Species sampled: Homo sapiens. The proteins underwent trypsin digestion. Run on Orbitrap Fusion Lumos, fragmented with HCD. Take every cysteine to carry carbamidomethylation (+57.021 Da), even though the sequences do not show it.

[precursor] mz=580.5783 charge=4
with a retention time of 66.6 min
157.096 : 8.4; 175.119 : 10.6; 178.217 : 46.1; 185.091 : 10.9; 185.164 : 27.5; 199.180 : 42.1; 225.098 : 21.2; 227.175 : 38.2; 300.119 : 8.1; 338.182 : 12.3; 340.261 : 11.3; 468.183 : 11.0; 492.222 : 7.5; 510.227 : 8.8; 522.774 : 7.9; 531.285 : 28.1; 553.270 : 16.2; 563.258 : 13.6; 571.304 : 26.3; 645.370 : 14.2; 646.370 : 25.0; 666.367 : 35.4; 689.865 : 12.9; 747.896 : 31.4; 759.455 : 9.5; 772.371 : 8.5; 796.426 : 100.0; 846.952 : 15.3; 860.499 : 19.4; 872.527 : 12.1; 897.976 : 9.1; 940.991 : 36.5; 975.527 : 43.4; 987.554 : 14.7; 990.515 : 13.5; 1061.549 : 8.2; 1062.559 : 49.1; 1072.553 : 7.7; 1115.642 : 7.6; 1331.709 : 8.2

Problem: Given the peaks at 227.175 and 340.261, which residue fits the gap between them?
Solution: gap=113.086; residue=leucine or isoleucine (L/I); residue mass=113.084

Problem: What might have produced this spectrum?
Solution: LLIVSTTPYSEKDTK(+114.04)QILR (confidence 0.99)

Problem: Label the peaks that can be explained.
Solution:
796.426  y12++
199.180  a2
227.175  b2
940.991  y15++
666.367  y10++
747.896  y11++
531.285  y12+++
846.952  y13++
987.554  y7
990.515  y16++
872.527  y6
340.261  b3
175.119  y1
1331.709  y10
1115.642  y8

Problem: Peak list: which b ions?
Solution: b2 and b3.

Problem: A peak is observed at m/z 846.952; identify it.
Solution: At m/z 846.952 the ion is y13++, which denotes the last 13 residues (TPYSEKDTKQILR), charge 2+.

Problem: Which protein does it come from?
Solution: RuvB-like 2 (RUVBL2, Q9Y230), residues 354 to 372.